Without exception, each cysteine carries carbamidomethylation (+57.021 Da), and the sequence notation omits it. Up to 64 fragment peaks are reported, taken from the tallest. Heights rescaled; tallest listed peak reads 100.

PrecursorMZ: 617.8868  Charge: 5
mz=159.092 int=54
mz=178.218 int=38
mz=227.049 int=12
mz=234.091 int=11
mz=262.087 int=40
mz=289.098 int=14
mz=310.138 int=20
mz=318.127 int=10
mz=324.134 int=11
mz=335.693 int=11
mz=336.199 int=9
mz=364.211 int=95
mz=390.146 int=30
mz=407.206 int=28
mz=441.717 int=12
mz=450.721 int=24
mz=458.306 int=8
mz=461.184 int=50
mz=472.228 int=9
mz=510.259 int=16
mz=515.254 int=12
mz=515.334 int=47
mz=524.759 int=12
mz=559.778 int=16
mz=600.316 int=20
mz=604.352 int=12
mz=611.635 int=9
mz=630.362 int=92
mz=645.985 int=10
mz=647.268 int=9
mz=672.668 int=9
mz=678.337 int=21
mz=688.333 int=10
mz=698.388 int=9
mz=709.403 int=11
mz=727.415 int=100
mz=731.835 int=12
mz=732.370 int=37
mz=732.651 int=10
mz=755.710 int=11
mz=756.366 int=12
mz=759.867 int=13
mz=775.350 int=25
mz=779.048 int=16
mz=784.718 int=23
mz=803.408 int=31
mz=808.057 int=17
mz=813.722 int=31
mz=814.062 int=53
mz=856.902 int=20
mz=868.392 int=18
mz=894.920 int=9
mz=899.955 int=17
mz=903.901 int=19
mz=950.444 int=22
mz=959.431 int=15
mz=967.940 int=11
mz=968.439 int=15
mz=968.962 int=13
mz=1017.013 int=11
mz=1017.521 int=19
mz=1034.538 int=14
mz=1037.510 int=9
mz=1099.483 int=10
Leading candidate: TCQAWSSMTPHSHSRTPENYPN[+0.9840]GGLIR
Estimated probability: 0.99
PTMs: deamidation on N22; Elemental formula: C130H197N41O43S2; Monoisotopic mass: 3084.3930 Da; Explained intensity: 55%; Order not shown by the fragments: T1-C2, M8-T9, S12-N19, G24-R27
Annotation:
m/z 458.306: y4
m/z 515.334: y5
m/z 630.362: y6
m/z 727.415: y7
m/z 364.211: y7(2+)
m/z 899.955: y16(2+)
m/z 645.985: y17(3+)
m/z 1017.013: y18(2+)
m/z 678.337: y18(3+)
m/z 755.710: y20(3+)
m/z 784.718: y21(3+)
m/z 813.722: y22(3+)
m/z 262.087: b2
m/z 390.146: b3
m/z 461.184: b4
m/z 647.268: b5
m/z 732.651: b19(3+)
m/z 967.940: b17-H2O(2+)
m/z 968.439: b17-NH3(2+)
m/z 234.091: a2
m/z 289.098: CQ internal
m/z 159.092: imm W
m/z 814.062: y22(3+) iso1
m/z 1017.521: y18(2+) iso1

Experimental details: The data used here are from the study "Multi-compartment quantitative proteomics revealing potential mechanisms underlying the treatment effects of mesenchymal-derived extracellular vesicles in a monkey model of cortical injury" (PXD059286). The sample material stems from Macaca mulatta. Conditions of this sample: material: depleted plasma; health: cortical injury of primary motor cortex; time: 14 days after injury (before second infusion). Enzyme used for proteolysis: trypsin. These are HCD spectra acquired on Orbitrap Fusion Lumos.